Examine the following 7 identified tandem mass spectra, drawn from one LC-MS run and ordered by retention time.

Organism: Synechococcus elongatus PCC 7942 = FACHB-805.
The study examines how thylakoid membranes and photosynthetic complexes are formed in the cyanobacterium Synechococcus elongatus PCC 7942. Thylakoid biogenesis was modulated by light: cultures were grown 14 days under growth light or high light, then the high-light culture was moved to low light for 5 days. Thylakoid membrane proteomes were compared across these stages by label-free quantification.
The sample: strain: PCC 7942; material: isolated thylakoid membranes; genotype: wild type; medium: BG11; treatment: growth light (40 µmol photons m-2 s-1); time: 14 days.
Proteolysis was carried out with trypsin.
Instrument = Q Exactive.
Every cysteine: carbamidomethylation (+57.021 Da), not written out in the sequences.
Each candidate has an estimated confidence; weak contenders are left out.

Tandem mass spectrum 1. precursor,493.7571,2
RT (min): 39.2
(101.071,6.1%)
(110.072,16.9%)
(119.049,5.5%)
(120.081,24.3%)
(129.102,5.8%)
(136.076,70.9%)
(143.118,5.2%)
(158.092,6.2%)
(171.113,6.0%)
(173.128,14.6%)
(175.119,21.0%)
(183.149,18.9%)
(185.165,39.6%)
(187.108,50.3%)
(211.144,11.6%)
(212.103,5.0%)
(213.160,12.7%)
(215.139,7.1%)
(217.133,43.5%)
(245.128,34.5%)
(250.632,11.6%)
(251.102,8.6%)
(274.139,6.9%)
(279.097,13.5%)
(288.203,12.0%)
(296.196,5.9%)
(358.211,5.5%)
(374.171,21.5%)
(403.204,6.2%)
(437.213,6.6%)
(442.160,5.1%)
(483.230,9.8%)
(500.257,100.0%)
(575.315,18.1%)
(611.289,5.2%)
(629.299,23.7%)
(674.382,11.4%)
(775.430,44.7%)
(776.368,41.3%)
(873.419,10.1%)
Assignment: LPFEPGGNR (confidence 99%)
Matched intensity: 42%
Taxon: Synechococcus elongatus
Peak annotations:
(101.071,6.1%) "?"
(110.072,16.9%) "?"
(119.049,5.5%) "?"
(120.081,24.3%) "immonium F"
(129.102,5.8%) "?"
(136.076,70.9%) "?"
(143.118,5.2%) "?"
(158.092,6.2%) "y1-NH3+"
(171.113,6.0%) "?"
(173.128,14.6%) "?"
(175.119,21.0%) "y1+"
(183.149,18.9%) "a2+"
(185.165,39.6%) "?"
(187.108,50.3%) "?"
(211.144,11.6%) "b2+"
(212.103,5.0%) "int(PGG)"
(213.160,12.7%) "?"
(215.139,7.1%) "?"
(217.133,43.5%) "?"
(245.128,34.5%) "?"
(250.632,11.6%) "y5++"
(251.102,8.6%) "?"
(274.139,6.9%) "?"
(279.097,13.5%) "?"
(288.203,12.0%) "?"
(296.196,5.9%) "?"
(358.211,5.5%) "b3+"
(374.171,21.5%) "int(PFE)"
(403.204,6.2%) "y4+"
(437.213,6.6%) "y8++"
(442.160,5.1%) "?"
(483.230,9.8%) "y5-NH3+"
(500.257,100.0%) "y5+"
(575.315,18.1%) "?"
(611.289,5.2%) "y6-H2O+"
(629.299,23.7%) "y6+"
(674.382,11.4%) "?"
(775.430,44.7%) "?"
(776.368,41.3%) "y7+"
(873.419,10.1%) "y8+"

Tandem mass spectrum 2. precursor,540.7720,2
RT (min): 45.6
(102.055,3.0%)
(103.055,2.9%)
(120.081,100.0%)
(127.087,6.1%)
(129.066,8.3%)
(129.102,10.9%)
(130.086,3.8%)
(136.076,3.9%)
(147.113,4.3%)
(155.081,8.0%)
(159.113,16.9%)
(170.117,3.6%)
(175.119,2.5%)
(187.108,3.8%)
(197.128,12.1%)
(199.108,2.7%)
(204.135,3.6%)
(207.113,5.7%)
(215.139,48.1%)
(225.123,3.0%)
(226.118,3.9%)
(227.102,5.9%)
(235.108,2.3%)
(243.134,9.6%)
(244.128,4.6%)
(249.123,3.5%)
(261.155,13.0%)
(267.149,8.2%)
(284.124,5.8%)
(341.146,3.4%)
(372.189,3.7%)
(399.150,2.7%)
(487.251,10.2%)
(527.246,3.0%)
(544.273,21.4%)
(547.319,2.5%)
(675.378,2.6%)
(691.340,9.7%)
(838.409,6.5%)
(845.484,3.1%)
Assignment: EIFFGPENK (confidence 99%)
Matched intensity: 76%
Taxon: Synechococcus elongatus
Peak annotations:
(102.055,3.0%) "a1+"
(103.055,2.9%) "?"
(120.081,100.0%) "immonium F"
(127.087,6.1%) "int(GP-CO)"
(129.066,8.3%) "?"
(129.102,10.9%) "y1-H2O+"
(130.086,3.8%) "y1-NH3+"
(136.076,3.9%) "?"
(147.113,4.3%) "y1+"
(155.081,8.0%) "int(GP)"
(159.113,16.9%) "?"
(170.117,3.6%) "?"
(175.119,2.5%) "?"
(187.108,3.8%) "?"
(197.128,12.1%) "?"
(199.108,2.7%) "int(PE-CO)"
(204.135,3.6%) "?"
(207.113,5.7%) "?"
(215.139,48.1%) "a2+"
(225.123,3.0%) "b2-H2O+"
(226.118,3.9%) "?"
(227.102,5.9%) "int(PE)"
(235.108,2.3%) "?"
(243.134,9.6%) "b2+"
(244.128,4.6%) "y4++"
(249.123,3.5%) "?"
(261.155,13.0%) "y2+"
(267.149,8.2%) "?"
(284.124,5.8%) "int(GPE)"
(341.146,3.4%) "int(PEN)"
(372.189,3.7%) "b3-H2O+"
(399.150,2.7%) "?"
(487.251,10.2%) "y4+"
(527.246,3.0%) "y5-NH3+"
(544.273,21.4%) "y5+"
(547.319,2.5%) "?"
(675.378,2.6%) "?"
(691.340,9.7%) "b6+"
(838.409,6.5%) "y7+"
(845.484,3.1%) "?"

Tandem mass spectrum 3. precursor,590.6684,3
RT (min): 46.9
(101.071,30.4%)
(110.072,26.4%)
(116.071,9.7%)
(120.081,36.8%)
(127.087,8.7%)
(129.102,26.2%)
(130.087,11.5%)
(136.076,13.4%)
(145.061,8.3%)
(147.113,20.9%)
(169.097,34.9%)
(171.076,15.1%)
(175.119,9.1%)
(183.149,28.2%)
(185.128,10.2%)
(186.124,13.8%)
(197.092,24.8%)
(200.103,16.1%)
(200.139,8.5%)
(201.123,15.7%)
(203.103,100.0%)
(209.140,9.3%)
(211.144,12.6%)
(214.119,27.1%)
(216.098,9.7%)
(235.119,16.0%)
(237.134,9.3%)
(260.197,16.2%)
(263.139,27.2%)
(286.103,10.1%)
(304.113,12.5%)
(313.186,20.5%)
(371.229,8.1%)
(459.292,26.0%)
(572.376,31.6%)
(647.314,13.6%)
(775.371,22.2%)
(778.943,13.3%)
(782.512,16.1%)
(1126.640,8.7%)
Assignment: VNPPHVTDQPIIAQLK (confidence 90%)
Matched intensity: 43%
Peak annotations:
(101.071,30.4%) "immonium Q"
(110.072,26.4%) "immonium H"
(116.071,9.7%) "?"
(120.081,36.8%) "?"
(127.087,8.7%) "?"
(129.102,26.2%) "y1-H2O+"
(130.087,11.5%) "y1-NH3+"
(136.076,13.4%) "?"
(145.061,8.3%) "?"
(147.113,20.9%) "y1+"
(169.097,34.9%) "?"
(171.076,15.1%) "?"
(175.119,9.1%) "?"
(183.149,28.2%) "?"
(185.128,10.2%) "?"
(186.124,13.8%) "a2+"
(197.092,24.8%) "b2-NH3+"
(200.103,16.1%) "?"
(200.139,8.5%) "?"
(201.123,15.7%) "?"
(203.103,100.0%) "?"
(209.140,9.3%) "?"
(211.144,12.6%) "?"
(214.119,27.1%) "b2+"
(216.098,9.7%) "?"
(235.119,16.0%) "?"
(237.134,9.3%) "?"
(260.197,16.2%) "y2+"
(263.139,27.2%) "?"
(286.103,10.1%) "?"
(304.113,12.5%) "?"
(313.186,20.5%) "int(IAQ)"
(371.229,8.1%) "y3-NH3+"
(459.292,26.0%) "y4+"
(572.376,31.6%) "y5+"
(647.314,13.6%) "int(PPHVTD)"
(775.371,22.2%) "?"
(778.943,13.3%) "y14++"
(782.512,16.1%) "y7+"
(1126.640,8.7%) "y10+"

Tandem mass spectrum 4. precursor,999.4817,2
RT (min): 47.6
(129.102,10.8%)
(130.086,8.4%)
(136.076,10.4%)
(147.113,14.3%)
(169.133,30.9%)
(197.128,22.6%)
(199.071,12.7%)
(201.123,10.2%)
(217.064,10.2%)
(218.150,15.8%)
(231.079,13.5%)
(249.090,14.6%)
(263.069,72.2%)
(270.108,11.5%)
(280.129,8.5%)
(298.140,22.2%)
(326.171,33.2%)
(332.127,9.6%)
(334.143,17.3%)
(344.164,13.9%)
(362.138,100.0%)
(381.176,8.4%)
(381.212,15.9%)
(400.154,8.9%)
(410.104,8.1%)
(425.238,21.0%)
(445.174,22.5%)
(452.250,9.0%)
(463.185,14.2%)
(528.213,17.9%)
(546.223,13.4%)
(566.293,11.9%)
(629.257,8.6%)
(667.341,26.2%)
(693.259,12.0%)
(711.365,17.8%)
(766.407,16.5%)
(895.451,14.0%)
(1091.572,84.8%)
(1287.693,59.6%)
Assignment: M[Oxidation]DVTTM[Oxidation]PVPVEVTNAYAK (confidence 99%)
Matched intensity: 87%
Taxon: Synechococcus elongatus
Peak annotations:
(129.102,10.8%) "y1-H2O+"
(130.086,8.4%) "y1-NH3+"
(136.076,10.4%) "immonium Y"
(147.113,14.3%) "y1+"
(169.133,30.9%) "int(PV-CO)"
(197.128,22.6%) "int(PV)"
(199.071,12.7%) "b2-CH4SO+"
(201.123,10.2%) "y2-NH3+"
(217.064,10.2%) "?"
(218.150,15.8%) "y2+"
(231.079,13.5%) "int(TM[Oxidation]-H2O)"
(249.090,14.6%) "int(TM[Oxidation])"
(263.069,72.2%) "b2+"
(270.108,11.5%) "?"
(280.129,8.5%) "?"
(298.140,22.2%) "b3-CH4SO+"
(326.171,33.2%) "int(PVE)"
(332.127,9.6%) "?"
(334.143,17.3%) "a3+"
(344.164,13.9%) "int(M[Oxidation]PV)"
(362.138,100.0%) "b3+"
(381.176,8.4%) "?"
(381.212,15.9%) "y3+"
(400.154,8.9%) "?"
(410.104,8.1%) "?"
(425.238,21.0%) "int(VPVE)"
(445.174,22.5%) "b4-H2O+"
(452.250,9.0%) "y4+"
(463.185,14.2%) "b4+"
(528.213,17.9%) "?"
(546.223,13.4%) "b5-H2O+"
(566.293,11.9%) "y5+"
(629.257,8.6%) "?"
(667.341,26.2%) "y6+"
(693.259,12.0%) "b6-H2O+"
(711.365,17.8%) "?"
(766.407,16.5%) "y7+"
(895.451,14.0%) "y8+"
(1091.572,84.8%) "y10+"
(1287.693,59.6%) "y12+"

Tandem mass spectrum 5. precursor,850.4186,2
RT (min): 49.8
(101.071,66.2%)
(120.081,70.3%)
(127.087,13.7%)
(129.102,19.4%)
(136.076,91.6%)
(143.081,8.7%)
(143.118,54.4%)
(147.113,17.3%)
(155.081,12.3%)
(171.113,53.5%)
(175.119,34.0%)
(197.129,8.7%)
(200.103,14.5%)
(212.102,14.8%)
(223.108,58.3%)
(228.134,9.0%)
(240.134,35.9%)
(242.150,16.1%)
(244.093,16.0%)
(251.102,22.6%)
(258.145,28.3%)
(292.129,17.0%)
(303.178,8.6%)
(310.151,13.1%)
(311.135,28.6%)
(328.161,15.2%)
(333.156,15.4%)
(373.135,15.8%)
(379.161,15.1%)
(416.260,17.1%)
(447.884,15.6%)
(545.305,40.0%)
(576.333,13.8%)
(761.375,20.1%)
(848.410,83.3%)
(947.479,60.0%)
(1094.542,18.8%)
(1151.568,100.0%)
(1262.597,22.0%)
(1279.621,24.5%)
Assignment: AVSYQGFVSTDELQR (confidence 99%)
Matched intensity: 80%
Peak annotations:
(101.071,66.2%) "immonium Q"
(120.081,70.3%) "immonium F"
(127.087,13.7%) "?"
(129.102,19.4%) "?"
(136.076,91.6%) "immonium Y"
(143.081,8.7%) "?"
(143.118,54.4%) "a2+"
(147.113,17.3%) "?"
(155.081,12.3%) "?"
(171.113,53.5%) "b2+"
(175.119,34.0%) "y1+"
(197.129,8.7%) "?"
(200.103,14.5%) "?"
(212.102,14.8%) "?"
(223.108,58.3%) "int(SY-CO)"
(228.134,9.0%) "?"
(240.134,35.9%) "b3-H2O+"
(242.150,16.1%) "int(LQ)"
(244.093,16.0%) "?"
(251.102,22.6%) "int(SY)"
(258.145,28.3%) "b3+"
(292.129,17.0%) "int(YQ)"
(303.178,8.6%) "y2+"
(310.151,13.1%) "?"
(311.135,28.6%) "?"
(328.161,15.2%) "?"
(333.156,15.4%) "int(QGF)"
(373.135,15.8%) "?"
(379.161,15.1%) "int(SYQ)"
(416.260,17.1%) "y3+"
(447.884,15.6%) "?"
(545.305,40.0%) "y4+"
(576.333,13.8%) "?"
(761.375,20.1%) "y6+"
(848.410,83.3%) "y7+"
(947.479,60.0%) "y8+"
(1094.542,18.8%) "y9+"
(1151.568,100.0%) "y10+"
(1262.597,22.0%) "y11-NH3+"
(1279.621,24.5%) "y11+"

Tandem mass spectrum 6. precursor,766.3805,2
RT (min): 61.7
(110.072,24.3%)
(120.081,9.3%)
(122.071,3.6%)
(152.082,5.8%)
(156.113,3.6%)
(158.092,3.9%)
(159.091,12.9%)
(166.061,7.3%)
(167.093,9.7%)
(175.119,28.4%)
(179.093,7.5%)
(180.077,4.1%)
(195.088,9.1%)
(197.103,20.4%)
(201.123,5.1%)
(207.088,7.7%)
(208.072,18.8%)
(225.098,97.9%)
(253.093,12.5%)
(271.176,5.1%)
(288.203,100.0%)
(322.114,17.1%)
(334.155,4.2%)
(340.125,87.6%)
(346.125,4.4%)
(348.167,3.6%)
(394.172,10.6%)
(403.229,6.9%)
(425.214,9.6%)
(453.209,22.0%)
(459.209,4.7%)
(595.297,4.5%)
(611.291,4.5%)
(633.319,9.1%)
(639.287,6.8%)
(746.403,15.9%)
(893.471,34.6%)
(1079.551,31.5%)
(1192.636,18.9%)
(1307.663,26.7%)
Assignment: SHDLWFLTEDIR (confidence 99%)
Matched intensity: 87%
Taxon: Synechococcus elongatus
Peak annotations:
(110.072,24.3%) "immonium H"
(120.081,9.3%) "immonium F"
(122.071,3.6%) "?"
(152.082,5.8%) "?"
(156.113,3.6%) "?"
(158.092,3.9%) "y1-NH3+"
(159.091,12.9%) "immonium W"
(166.061,7.3%) "?"
(167.093,9.7%) "?"
(175.119,28.4%) "y1+"
(179.093,7.5%) "?"
(180.077,4.1%) "?"
(195.088,9.1%) "?"
(197.103,20.4%) "a2+"
(201.123,5.1%) "?"
(207.088,7.7%) "b2-H2O+"
(208.072,18.8%) "?"
(225.098,97.9%) "b2+"
(253.093,12.5%) "int(HD)"
(271.176,5.1%) "y2-NH3+"
(288.203,100.0%) "y2+"
(322.114,17.1%) "b3-H2O+"
(334.155,4.2%) "int(WF)"
(340.125,87.6%) "b3+"
(346.125,4.4%) "int(TED)"
(348.167,3.6%) "?"
(394.172,10.6%) "?"
(403.229,6.9%) "y3+"
(425.214,9.6%) "a4+"
(453.209,22.0%) "b4+"
(459.209,4.7%) "int(LTED)"
(595.297,4.5%) "?"
(611.291,4.5%) "a5+"
(633.319,9.1%) "y5+"
(639.287,6.8%) "b5+"
(746.403,15.9%) "y6+"
(893.471,34.6%) "y7+"
(1079.551,31.5%) "y8+"
(1192.636,18.9%) "y9+"
(1307.663,26.7%) "y10+"

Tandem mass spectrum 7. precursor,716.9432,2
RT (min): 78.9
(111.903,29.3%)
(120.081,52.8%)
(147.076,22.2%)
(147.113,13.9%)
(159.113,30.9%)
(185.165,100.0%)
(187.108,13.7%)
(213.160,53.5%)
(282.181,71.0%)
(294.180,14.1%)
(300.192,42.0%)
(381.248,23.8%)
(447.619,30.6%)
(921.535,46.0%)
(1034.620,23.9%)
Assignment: LVSVLGVSLSALFK (confidence 90%)
Matched intensity: 86%
Taxon: Synechococcus elongatus
Peak annotations:
(111.903,29.3%) "?"
(120.081,52.8%) "immonium F"
(147.076,22.2%) "?"
(147.113,13.9%) "y1+"
(159.113,30.9%) "int(VS-CO)"
(185.165,100.0%) "a2+"
(187.108,13.7%) "int(VS)"
(213.160,53.5%) "b2+"
(282.181,71.0%) "b3-H2O+"
(294.180,14.1%) "y2+"
(300.192,42.0%) "b3+"
(381.248,23.8%) "b4-H2O+"
(447.619,30.6%) "?"
(921.535,46.0%) "y9+"
(1034.620,23.9%) "y10+"